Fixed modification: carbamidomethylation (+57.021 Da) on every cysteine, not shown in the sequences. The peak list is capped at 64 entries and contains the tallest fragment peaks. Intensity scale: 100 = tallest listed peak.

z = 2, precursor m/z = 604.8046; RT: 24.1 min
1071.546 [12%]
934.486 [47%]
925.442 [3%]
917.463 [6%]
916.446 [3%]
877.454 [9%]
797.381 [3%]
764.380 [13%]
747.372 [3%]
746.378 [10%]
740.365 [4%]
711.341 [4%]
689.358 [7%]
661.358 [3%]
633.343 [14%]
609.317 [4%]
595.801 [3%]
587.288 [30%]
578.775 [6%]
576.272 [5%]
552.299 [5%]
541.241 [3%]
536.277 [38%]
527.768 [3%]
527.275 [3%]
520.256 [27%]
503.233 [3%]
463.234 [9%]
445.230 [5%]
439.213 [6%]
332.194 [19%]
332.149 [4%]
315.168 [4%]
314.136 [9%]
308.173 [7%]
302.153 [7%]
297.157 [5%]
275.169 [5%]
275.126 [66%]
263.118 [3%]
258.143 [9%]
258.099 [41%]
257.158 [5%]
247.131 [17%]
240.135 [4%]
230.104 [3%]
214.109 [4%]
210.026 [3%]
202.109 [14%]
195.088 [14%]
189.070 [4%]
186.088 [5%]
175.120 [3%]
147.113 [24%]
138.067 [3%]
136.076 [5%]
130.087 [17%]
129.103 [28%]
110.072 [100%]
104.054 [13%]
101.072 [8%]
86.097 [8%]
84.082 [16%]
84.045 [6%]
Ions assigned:
110.072 immonium H
275.126 b2
934.486 y9
536.277 y10 2+
129.103 y1-H2O
520.256 y5
147.113 y1
332.194 y3
130.087 y1-NH3
247.131 a2
84.082 immonium K-NH3
633.343 y6
195.088 HG internal
764.380 y7
104.054 immonium M
1071.546 y10
746.378 b7
314.136 b3-H2O
463.234 y4
258.143 y2-NH3
86.097 immonium L/I
101.072 immonium Q
302.153 GIM internal
308.173 HGI internal
689.358 b6
439.213 b8 2+
84.045 immonium Q-NH3
917.463 y9-NH3
576.272 b5
186.088 GQ internal
275.169 y2
445.230 b4
315.168 y3-NH3
332.149 b3
189.070 GM internal
503.233 y5-NH3
595.801 precursor-H2O 2+
527.768 y10-NH3 2+
661.358 a6
Putative peptide: HHGIMIGMGQK
Confidence in the match: confident, 99%
Next best: none in contention
PTMs: none
Chemical formula: C51H85N17O13S2
Calculated mass: 1207.5954 Da
Precursor mass error: -0.6 ppm
Explained intensity: 78%
Bond coverage: 10 of 10
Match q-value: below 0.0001
Order taken from the database: none

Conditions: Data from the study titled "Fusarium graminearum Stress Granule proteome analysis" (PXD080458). Organism of origin: Fusarium graminearum. Sample conditions: extract: stress granule-enriched fraction. The proteins underwent trypsin digestion. Acquired on Q Exactive.